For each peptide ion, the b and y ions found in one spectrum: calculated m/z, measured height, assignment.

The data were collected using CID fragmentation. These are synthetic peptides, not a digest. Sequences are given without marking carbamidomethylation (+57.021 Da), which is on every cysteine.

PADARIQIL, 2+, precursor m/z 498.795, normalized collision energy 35
433.248:100 "b8++"
376.706:71 "b7++"
752.405:38 "b7+"
828.494:25 "y7+"
245.186:9 "y2+"
899.531:9 "y8+"
713.467:8 "y6+"
624.346:7 "b6+"
865.489:7 "b8+"
169.097:6 "b2+"
284.124:6 "b3+"
511.262:6 "b5+"
355.161:5 "b4+"
642.430:3 "y5+"
321.719:2 "y5++"
373.245:1 "y3+"
486.329:1 "y4+"

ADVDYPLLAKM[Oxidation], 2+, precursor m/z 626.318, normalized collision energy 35
688.406:100 "y6+"
564.230:52 "b5+"
958.488:37 "b9+"
851.470:29 "y7+"
533.286:27 "y9++"
966.496:26 "y8+"
294.148:23 "y2+"
365.185:21 "y3+"
887.451:20 "b8+"
478.269:15 "y4+"
401.167:11 "b4+"
1086.583:11 "b10+"
774.367:9 "b7+"
590.800:7 "y10++"
591.353:7 "y5+"
286.140:4 "b3+"
426.238:4 "y7++"
543.795:4 "b10++"
1065.565:4 "y9+"
187.071:2 "b2+"
661.283:2 "b6+"
344.707:1 "y6++"
483.752:1 "y8++"

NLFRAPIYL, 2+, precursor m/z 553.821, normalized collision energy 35
488.274:100 "b8++"
812.478:50 "b7+"
879.509:38 "y7+"
295.165:33 "y2+"
602.341:15 "b5+"
531.304:13 "b4+"
505.302:12 "y4+"
975.541:12 "b8+"
228.134:9 "b2+"
732.440:8 "y6+"
576.339:7 "y5+"
496.800:6 "y8++"
375.203:5 "b3+"
406.742:2 "b7++"
440.258:2 "y7++"
699.394:1 "b6+"

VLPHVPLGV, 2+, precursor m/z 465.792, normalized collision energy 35
718.425:100 "y7+"
213.160:27 "b2+"
756.477:23 "b7+"
407.253:22 "b8++"
447.271:21 "b4+"
359.716:20 "y7++"
385.245:19 "y4+"
546.340:18 "b5+"
813.498:14 "b8+"
416.258:11 "y8++"
175.108:9 "y2+"
484.313:5 "y5+"
378.742:2 "b7++"
643.393:2 "b6+"
831.509:2 "y8+"